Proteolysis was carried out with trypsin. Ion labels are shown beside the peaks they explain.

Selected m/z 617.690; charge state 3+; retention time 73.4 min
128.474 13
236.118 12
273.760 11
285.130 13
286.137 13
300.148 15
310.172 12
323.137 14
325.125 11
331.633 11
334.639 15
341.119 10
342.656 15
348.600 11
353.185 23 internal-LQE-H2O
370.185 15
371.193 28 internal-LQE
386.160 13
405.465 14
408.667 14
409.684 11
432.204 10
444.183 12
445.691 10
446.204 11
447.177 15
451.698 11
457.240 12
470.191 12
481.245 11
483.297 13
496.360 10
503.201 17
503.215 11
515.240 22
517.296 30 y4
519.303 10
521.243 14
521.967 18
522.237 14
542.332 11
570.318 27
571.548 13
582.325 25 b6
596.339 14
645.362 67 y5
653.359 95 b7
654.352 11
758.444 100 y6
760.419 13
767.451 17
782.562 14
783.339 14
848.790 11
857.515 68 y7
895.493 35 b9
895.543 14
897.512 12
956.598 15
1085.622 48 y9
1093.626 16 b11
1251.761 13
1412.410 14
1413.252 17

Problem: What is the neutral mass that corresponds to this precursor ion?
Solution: Applying (m/z − 1.00728) × 3 yields 1850.048 Da.

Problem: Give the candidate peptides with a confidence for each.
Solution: PVSLGQALEVVIQLQEK [very high]

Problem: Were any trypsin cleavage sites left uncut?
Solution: None.